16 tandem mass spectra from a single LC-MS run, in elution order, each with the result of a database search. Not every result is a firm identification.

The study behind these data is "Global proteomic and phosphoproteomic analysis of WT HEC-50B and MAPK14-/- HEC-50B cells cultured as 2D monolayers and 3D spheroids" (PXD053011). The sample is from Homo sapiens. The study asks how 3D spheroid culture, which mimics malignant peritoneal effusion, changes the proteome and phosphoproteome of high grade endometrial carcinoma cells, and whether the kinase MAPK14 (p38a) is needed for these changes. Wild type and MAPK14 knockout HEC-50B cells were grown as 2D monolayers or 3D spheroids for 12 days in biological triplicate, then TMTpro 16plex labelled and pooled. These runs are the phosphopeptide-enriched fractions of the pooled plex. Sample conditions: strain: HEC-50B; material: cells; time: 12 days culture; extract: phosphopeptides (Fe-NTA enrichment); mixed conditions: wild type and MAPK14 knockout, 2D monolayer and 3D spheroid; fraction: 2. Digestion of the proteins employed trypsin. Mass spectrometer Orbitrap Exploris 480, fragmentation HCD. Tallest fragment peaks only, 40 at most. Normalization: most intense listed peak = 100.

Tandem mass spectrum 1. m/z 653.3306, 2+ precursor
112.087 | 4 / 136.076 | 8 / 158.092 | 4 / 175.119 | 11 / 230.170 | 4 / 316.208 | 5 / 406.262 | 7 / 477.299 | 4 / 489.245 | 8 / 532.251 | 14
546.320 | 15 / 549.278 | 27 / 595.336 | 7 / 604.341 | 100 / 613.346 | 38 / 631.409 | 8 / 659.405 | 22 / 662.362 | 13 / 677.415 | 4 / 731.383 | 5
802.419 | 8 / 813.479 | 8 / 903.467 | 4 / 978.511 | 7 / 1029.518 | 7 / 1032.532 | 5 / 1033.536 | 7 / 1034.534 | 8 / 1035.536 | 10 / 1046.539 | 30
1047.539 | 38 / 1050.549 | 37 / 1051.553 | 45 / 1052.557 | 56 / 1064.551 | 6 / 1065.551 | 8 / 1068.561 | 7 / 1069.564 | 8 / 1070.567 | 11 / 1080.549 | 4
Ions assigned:
112.087  Imm-R-NH3
136.076  Imm-Y
158.092  y(1)-NH3+
175.119  y(1)+
406.262  b(1)+
477.299  b(2)+
532.251  y(5)-NH3+
546.320  b(3)-H3PO4+
549.278  y(5)+
604.341  precursor-H3PO4++
659.405  b(4)-H3PO4+
662.362  y(6)+
731.383  y(7)-H3PO4+
802.419  y(8)-H3PO4+
813.479  b(6)-H3PO4+
Assignment: [+304.2071]-TAS[+79.9663]LPGYGR
Estimated probability: 99%
Alternative assignments: -

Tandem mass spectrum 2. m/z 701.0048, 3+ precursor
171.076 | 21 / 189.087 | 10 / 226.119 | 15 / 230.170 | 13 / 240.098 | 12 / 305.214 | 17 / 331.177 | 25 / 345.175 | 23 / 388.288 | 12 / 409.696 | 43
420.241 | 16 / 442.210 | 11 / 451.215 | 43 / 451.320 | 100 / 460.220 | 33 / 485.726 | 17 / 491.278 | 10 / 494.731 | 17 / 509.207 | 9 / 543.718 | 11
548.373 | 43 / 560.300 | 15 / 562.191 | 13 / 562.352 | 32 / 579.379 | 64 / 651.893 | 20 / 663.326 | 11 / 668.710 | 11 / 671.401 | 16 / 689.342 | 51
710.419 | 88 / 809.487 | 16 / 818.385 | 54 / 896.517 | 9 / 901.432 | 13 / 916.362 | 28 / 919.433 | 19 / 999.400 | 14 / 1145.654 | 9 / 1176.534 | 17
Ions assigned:
171.076  int TS-H2O
189.087  int TS
305.214  whole tag
420.241  b(1)+
451.320  y(1)+
491.278  b(2)+
560.300  b(3)-H3PO4+
562.352  y(2)-NH3+
579.379  y(2)+
689.342  b(4)-H3PO4+
710.419  y(3)+
809.487  y(4)+
818.385  b(5)-H3PO4+
896.517  y(5)+
916.362  b(5)+
919.433  b(6)-H3PO4+
999.400  b(6)-H2O+
Assignment: [+304.2071]-DAS[+79.9663]EETSTSVMQK[+304.2071]
Estimated probability: 99%
Alternative assignments: -

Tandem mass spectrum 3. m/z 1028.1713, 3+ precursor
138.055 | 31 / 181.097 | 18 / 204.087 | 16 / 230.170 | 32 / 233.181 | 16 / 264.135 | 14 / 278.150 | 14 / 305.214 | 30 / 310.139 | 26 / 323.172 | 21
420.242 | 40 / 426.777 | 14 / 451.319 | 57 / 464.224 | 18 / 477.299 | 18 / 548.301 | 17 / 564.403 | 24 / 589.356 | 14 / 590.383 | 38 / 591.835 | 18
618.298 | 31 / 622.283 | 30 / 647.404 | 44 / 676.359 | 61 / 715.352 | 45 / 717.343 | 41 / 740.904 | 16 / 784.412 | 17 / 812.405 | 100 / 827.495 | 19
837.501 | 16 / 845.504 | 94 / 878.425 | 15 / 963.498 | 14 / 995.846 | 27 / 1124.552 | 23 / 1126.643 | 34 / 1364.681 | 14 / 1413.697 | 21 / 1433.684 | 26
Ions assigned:
305.214  whole tag
420.242  b(1)+
451.319  y(1)+
548.301  b(2)+
676.359  b(3)+
Assignment: [+304.2071]-DQQPS[+79.9663]GSEGEDDDAEAALK[+304.2071]K[+304.2071]
Estimated probability: 40%
Alternative assignments: [+304.2071]-DQQPSGS[+79.9663]EGEDDDAEAALK[+304.2071]K[+304.2071] (confidence 20%); other (confidence 40%)
Localization is not certain.

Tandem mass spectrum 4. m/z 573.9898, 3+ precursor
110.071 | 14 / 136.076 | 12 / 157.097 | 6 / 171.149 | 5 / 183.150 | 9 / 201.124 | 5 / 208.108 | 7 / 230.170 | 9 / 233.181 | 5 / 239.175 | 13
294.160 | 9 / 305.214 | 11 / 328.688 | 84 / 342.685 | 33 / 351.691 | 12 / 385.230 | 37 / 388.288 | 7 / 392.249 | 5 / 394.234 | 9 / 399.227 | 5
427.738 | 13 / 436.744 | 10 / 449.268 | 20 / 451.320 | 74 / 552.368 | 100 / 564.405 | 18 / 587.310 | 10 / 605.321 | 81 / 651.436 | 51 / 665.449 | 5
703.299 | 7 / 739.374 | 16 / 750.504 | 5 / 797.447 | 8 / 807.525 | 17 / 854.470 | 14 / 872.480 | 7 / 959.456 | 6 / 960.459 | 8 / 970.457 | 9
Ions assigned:
157.097  int GV
201.124  int VT
305.214  whole tag
392.249  b(1)+
449.268  b(2)+
451.320  y(1)+
552.368  y(2)+
605.321  b(4)-H3PO4+
651.436  y(3)+
703.299  b(4)+
750.504  y(4)+
807.525  y(5)+
872.480  b(7)-H3PO4+
970.457  b(7)+
Assignment: [+304.2071]-SGSS[+79.9663]PLGVVTK[+304.2071]
Estimated probability: 75%
Alternative assignments: [+304.2071]-SGS[+79.9663]SPLGVVTK[+304.2071] (confidence 25%)
Localization is not certain.

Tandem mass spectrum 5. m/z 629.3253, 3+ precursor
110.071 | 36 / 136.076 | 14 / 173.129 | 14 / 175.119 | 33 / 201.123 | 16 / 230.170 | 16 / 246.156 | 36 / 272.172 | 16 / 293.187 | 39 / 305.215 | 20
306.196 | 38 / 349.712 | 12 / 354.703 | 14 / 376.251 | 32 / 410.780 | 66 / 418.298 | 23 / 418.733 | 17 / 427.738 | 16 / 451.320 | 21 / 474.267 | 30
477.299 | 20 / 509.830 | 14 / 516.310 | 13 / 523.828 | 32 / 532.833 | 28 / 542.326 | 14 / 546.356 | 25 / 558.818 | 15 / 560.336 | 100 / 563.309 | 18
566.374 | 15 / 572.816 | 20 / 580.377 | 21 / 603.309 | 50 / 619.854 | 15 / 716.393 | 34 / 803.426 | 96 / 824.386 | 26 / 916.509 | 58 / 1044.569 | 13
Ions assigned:
173.129  int LS-CO
175.119  y(1)+
201.123  int LS
246.156  y(2)+
305.215  whole tag
376.251  b(1)+
474.267  y(4)+
477.299  b(2)+
560.336  b(3)-H3PO4+
603.309  y(5)+
716.393  y(6)+
803.426  y(7)+
824.386  b(5)-H2O+
916.509  y(8)+
1044.569  y(9)+
Assignment: [+304.2071]-ATT[+79.9663]PSQLSIEVEAR
Estimated probability: 95%
Alternative assignments: -

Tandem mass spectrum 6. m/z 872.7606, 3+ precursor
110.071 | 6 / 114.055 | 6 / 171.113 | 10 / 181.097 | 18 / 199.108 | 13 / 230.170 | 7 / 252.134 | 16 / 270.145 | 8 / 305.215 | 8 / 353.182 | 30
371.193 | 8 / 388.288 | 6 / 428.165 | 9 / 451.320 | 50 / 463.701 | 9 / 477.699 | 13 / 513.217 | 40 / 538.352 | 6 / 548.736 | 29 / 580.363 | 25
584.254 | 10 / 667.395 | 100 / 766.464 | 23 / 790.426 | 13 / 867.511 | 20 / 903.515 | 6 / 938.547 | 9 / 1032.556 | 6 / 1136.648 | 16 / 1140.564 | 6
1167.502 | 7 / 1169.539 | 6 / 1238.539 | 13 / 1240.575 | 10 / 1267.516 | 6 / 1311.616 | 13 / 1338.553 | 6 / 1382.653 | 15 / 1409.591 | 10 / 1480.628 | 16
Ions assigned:
110.071  Imm-H
114.055  b(1)+
171.113  int VA
181.097  int PT-H2O
199.108  int PT
252.134  int APT-H2O
270.145  int APT
305.215  whole tag
371.193  int PTAT
451.320  y(1)+
580.363  y(2)+
667.395  y(3)+
766.464  y(4)+
867.511  y(5)+
938.547  y(6)+
1136.648  y(8)+
1169.539  b(11)-H3PO4+
1240.575  b(12)-H3PO4+
1267.516  b(11)+
1311.616  b(13)-H3PO4+
1338.553  b(12)+
1382.653  b(14)-H3PO4+
1409.591  b(13)+
1480.628  b(14)+
Assignment: [+42.0106]-AEPPS[+79.9663]PVHC[+57.0215]VAAAAPTATVSEK[+304.2071]
Estimated probability: 99%
Alternative assignments: -

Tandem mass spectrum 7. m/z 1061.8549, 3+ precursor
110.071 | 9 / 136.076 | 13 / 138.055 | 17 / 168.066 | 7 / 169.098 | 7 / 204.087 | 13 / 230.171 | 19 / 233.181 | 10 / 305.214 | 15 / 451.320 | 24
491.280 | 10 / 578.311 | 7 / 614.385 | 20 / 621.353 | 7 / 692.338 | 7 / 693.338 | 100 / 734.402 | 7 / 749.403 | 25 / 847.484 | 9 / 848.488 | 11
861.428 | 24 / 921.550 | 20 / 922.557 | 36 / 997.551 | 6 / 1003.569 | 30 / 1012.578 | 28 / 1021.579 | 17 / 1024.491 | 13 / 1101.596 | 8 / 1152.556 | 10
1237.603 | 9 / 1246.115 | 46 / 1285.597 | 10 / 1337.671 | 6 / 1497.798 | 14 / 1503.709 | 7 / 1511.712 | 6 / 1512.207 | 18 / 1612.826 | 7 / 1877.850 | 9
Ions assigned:
136.076  Imm-Y
169.098  int PA
305.214  whole tag
451.320  y(1)+
491.280  b(2)+
578.311  b(3)+
614.385  y(2)+
693.338  b(4)+
749.403  y(10)++
861.428  b(6)+
1024.491  b(7)+
1152.556  b(8)+
1237.603  y(18)-NH3++
1246.115  y(18)++
1285.597  b(20)++
1497.798  y(10)+
1612.826  y(11)+
Assignment: [+304.2071]-GESDPAYQQYQDAANNLREDYK[+304.2071]
Estimated probability: 99%
Alternative assignments: -

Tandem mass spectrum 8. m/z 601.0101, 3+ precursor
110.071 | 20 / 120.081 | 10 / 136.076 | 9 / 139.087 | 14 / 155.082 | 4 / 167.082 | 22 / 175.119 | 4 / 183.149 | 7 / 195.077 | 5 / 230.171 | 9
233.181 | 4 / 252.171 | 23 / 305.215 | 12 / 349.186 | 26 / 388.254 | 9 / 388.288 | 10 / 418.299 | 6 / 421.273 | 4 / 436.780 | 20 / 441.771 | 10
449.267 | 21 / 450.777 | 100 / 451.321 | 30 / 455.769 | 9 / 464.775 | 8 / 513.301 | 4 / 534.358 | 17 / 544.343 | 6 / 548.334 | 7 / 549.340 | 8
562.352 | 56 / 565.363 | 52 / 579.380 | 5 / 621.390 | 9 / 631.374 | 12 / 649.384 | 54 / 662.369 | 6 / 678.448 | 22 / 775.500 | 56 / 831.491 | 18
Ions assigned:
305.215  whole tag
388.254  y(4)++
421.273  a(2)+
436.780  y(5)++
449.267  b(2)+
451.321  y(1)+
534.358  a(3)+
544.343  b(3)-H2O+
548.334  y(2)-NH3+
562.352  b(3)+
565.363  y(2)+
621.390  a(4)+
631.374  b(4)-H2O+
649.384  b(4)+
678.448  y(3)+
775.500  y(4)+
831.491  b(6)-H3PO4+
Assignment: [+304.2071]-GSLSLS[+79.9663]PPLNK[+304.2071]
Estimated probability: 99%
Alternative assignments: -

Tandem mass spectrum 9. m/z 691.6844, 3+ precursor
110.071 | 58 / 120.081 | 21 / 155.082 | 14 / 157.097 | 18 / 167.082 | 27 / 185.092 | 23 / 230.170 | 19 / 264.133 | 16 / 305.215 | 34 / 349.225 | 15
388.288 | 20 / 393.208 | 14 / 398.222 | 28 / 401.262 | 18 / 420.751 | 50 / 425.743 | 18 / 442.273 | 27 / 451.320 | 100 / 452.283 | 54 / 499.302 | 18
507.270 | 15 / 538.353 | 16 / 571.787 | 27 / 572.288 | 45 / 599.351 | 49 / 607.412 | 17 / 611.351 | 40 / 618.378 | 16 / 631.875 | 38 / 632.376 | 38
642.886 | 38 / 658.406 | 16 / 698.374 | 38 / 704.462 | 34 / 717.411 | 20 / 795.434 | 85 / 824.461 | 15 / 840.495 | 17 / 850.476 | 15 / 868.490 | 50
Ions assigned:
120.081  Imm-F
305.215  whole tag
398.222  y(4)++
451.320  y(1)+
452.283  b(1)+
599.351  b(2)+
611.351  y(2)+
795.434  y(4)+
868.490  b(5)-H3PO4+
Assignment: [+304.2071]-FFVST[+79.9663]PSQPSC[+57.0215]K[+304.2071]
Estimated probability: 50%
Alternative assignments: [+304.2071]-FFVS[+79.9663]TPSQPSC[+57.0215]K[+304.2071] (confidence 45%)
Localization is not certain.

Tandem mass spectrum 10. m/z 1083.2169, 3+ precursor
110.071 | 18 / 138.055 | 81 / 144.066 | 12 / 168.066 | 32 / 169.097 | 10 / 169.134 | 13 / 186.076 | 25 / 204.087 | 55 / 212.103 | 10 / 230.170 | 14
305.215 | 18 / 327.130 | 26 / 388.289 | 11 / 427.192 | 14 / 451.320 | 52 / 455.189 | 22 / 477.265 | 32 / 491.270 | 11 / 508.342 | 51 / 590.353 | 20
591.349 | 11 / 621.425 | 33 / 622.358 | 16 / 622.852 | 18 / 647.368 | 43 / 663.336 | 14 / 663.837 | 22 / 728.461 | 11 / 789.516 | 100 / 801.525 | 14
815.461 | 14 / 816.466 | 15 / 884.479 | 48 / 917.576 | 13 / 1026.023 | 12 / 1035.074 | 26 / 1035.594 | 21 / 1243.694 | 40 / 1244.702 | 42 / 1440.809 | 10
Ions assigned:
169.097  int PA
212.103  int PGG
305.215  whole tag
327.130  int PGGD
451.320  y(1)+
455.189  int PGGDGA
477.265  b(2)+
508.342  y(2)+
590.353  b(3)+
621.425  y(3)+
622.358  y(11)++
647.368  b(4)+
789.516  y(5)+
815.461  b(6)+
816.466  b(6)+ M+1
884.479  b(7)-H3PO4+
917.576  y(7)+
1243.694  y(11)+
1244.702  y(11)+ M+1
Assignment: [+304.2071]-GDLGPAS[+79.9663]PSQELGSQPVPGGDGAPALGK[+304.2071]
Estimated probability: 90%
Alternative assignments: -

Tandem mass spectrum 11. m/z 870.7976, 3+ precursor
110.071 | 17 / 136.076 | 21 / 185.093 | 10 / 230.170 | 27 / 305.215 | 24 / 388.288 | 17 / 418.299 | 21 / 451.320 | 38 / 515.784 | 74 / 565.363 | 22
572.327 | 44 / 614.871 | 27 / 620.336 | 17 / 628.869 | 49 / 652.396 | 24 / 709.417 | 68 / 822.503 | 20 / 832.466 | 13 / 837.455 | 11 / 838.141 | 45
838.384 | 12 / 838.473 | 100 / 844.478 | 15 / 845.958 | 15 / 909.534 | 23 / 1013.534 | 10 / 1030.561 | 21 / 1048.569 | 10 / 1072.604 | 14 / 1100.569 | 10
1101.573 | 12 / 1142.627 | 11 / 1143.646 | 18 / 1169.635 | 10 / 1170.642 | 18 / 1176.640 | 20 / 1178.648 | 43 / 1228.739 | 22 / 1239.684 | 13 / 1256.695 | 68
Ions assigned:
136.076  Imm-Y
185.093  int PS
305.215  whole tag
418.299  b(1)+
451.320  y(1)+
515.784  b(7)-H3PO4++
565.363  y(2)+
572.327  b(8)-H3PO4++
620.336  y(9)-NH3++
628.869  b(9)-H3PO4++
652.396  y(3)+
709.417  y(4)+
822.503  y(5)+
838.141  precursor-H3PO4+++
838.473  precursor-H3PO4+++ M+1
845.958  b(13)-H3PO4++
909.534  y(6)+
1030.561  b(7)-H3PO4+
1072.604  y(7)+
1143.646  b(8)-H3PO4+
Assignment: [+304.2071]-LS[+79.9663]GSRQDLIPSYSLGSNK[+304.2071]
Estimated probability: 65%
Alternative assignments: [+304.2071]-LSGS[+79.9663]RQDLIPSYSLGSNK[+304.2071] (confidence 35%)
Localization is not certain.

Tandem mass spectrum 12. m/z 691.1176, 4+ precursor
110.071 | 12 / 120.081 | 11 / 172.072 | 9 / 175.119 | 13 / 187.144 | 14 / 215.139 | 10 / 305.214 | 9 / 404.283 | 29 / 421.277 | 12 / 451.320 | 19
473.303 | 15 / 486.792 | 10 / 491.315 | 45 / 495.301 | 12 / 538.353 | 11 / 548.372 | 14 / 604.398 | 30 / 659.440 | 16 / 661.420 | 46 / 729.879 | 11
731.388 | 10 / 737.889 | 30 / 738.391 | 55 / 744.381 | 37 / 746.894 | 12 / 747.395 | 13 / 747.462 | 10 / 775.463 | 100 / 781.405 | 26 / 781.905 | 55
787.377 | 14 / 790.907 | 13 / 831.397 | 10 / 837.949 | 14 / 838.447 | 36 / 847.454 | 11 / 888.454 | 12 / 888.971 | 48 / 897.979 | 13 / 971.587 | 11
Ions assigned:
110.071  Imm-H
172.072  int GN
175.119  y(1)+
187.144  int IT-CO
215.139  int IT
305.214  whole tag
404.283  b(1)+
473.303  b(2)-H2O+
491.315  b(2)+
604.398  b(3)+
661.420  b(4)+
737.889  y(13)-H3PO4++
744.381  y(6)+
775.463  b(5)+
781.405  y(14)-H3PO4++
837.949  y(15)-H3PO4++
971.587  b(7)-H2O+
Assignment: [+304.2071]-VSIGNITLSPAISRHS[+79.9663]PVQMNR
Estimated probability: 50%
Alternative assignments: [+304.2071]-VSIGNITLS[+79.9663]PAISRHSPVQMNR (confidence 40%); [+304.2071]-VSIGNITLSPAIS[+79.9663]RHSPVQMNR (confidence 5%)
Localization is not certain.

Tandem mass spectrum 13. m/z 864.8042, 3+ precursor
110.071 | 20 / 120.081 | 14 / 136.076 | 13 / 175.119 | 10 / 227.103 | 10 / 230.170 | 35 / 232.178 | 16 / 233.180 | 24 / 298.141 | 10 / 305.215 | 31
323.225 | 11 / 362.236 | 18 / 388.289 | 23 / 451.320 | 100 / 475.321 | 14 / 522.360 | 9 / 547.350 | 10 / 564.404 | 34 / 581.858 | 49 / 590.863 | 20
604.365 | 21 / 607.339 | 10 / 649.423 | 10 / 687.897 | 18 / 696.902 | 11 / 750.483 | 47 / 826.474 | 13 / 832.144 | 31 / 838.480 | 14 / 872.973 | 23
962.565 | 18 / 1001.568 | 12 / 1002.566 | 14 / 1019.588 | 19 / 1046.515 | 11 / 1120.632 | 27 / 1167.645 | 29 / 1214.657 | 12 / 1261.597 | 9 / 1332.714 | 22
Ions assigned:
305.215  whole tag
362.236  b(1)+
451.320  y(1)+
475.321  b(2)+
547.350  b(5)++
564.404  y(2)+
581.858  b(6)-H3PO4++
604.365  b(3)+
687.897  b(8)-H3PO4++
750.483  y(3)+
832.144  precursor-H3PO4+++
872.973  b(12)-H3PO4++
962.565  y(5)+
1001.568  y(6)-H2O+
1002.566  y(6)-NH3+
1019.588  y(6)+
1120.632  y(7)+
1332.714  y(9)+
Assignment: [+304.2071]-GLEGK[+304.2071]S[+79.9663]PDTGPDWLK[+304.2071]
Estimated probability: 99%
Alternative assignments: -

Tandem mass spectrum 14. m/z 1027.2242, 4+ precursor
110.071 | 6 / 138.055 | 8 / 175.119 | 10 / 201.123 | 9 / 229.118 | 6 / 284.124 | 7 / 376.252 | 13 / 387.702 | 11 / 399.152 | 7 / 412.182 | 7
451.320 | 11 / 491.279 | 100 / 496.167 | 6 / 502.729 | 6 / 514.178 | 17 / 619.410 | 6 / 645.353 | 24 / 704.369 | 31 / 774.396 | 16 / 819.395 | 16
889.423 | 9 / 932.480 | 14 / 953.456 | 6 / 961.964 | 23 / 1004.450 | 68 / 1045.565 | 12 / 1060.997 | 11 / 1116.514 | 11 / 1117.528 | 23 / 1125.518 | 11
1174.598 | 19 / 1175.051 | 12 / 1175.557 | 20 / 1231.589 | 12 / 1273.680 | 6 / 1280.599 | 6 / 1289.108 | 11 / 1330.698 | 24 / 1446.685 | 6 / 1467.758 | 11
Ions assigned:
110.071  Imm-H
175.119  y(1)+
201.123  int TV
229.118  int DL
284.124  int PGE
376.252  b(1)+
399.152  int DPGE
491.279  b(2)+
514.178  int PGEDD
645.353  b(4)+
704.369  y(6)+
774.396  b(5)+
819.395  y(7)+
889.423  b(6)+
932.480  y(8)+
953.456  y(17)-NH3++
961.964  y(17)++
1004.450  b(7)+
1045.565  y(9)+
1060.997  y(19)-H3PO4++
1117.528  b(8)+
1125.518  y(20)-H3PO4++
1174.598  y(10)+
1175.051  y(21)-H3PO4++
1175.557  y(21)-H3PO4++ M+1
1273.680  y(11)+
1289.108  y(23)-H3PO4++
1330.698  y(12)+
1467.758  y(13)+
Assignment: [+304.2071]-ADPGEDDLGGTVDIVES[+79.9663]EPENDHGVELLDQNSSIR
Estimated probability: 99%
Alternative assignments: -

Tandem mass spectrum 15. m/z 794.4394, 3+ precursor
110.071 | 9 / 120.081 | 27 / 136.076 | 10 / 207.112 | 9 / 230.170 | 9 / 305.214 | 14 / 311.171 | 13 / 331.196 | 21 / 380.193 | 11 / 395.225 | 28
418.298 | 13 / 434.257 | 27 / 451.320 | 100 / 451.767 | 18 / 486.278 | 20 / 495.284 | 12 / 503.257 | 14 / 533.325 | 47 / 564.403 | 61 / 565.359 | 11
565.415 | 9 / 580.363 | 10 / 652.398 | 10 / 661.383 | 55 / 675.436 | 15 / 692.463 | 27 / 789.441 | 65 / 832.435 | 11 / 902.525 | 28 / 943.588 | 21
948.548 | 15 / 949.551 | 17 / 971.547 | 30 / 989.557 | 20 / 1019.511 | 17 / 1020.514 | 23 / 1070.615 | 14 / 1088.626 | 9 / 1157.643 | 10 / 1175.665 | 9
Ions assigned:
120.081  Imm-F
305.214  whole tag
434.257  b(1)+
451.320  y(1)+
533.325  b(2)+
564.403  y(2)+
661.383  b(3)+
675.436  y(3)-NH3+
692.463  y(3)+
789.441  b(4)+
902.525  b(5)+
971.547  b(6)-H2O+
989.557  b(6)+
1070.615  b(7)-H2O+
1088.626  b(7)+
1157.643  b(8)-H2O+
1175.665  b(8)+
Assignment: [+304.2071]-EVQQLSVSFS[+79.9663]SLQIK[+304.2071]
Estimated probability: 55%
Alternative assignments: [+304.2071]-EVQQLSVSFSS[+79.9663]LQIK[+304.2071] (confidence 45%)
Localization is not certain.

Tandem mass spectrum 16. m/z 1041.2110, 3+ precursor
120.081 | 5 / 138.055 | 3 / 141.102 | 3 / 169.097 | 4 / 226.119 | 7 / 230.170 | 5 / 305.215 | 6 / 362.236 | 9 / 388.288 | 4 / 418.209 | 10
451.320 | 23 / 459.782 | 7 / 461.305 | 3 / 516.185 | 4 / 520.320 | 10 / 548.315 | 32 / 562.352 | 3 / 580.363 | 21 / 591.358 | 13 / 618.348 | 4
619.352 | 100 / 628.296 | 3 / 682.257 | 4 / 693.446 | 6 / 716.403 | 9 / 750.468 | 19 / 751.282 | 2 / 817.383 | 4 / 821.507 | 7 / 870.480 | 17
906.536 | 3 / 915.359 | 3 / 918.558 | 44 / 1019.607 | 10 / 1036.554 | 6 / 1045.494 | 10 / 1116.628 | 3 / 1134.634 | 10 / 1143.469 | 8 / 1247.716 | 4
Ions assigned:
141.102  int AP-CO
169.097  int AP
226.119  int PAG
305.215  whole tag
362.236  b(1)+
451.320  y(1)+
459.782  y(6)++
516.185  int PPGPS[+79.9663]
520.320  a(2)+
548.315  b(2)+
562.352  y(2)-H2O+
580.363  y(2)+
591.358  a(3)+
619.352  b(3)+
693.446  y(3)+
716.403  b(4)+
750.468  y(4)+
821.507  y(5)+
870.480  b(6)+
918.558  y(6)+
1019.607  y(7)+
1036.554  b(8)-H3PO4+
1116.628  y(8)-H2O+
1134.634  y(8)+
1247.716  y(9)+
Assignment: [+304.2071]-GWAPPGPS[+79.9663]PSSGALDLLDTPAGLEK[+304.2071]
Estimated probability: 80%
Alternative assignments: [+304.2071]-GWAPPGPSPSS[+79.9663]GALDLLDTPAGLEK[+304.2071] (confidence 10%); [+304.2071]-GWAPPGPSPS[+79.9663]SGALDLLDTPAGLEK[+304.2071] (confidence 5%)
Localization is not certain.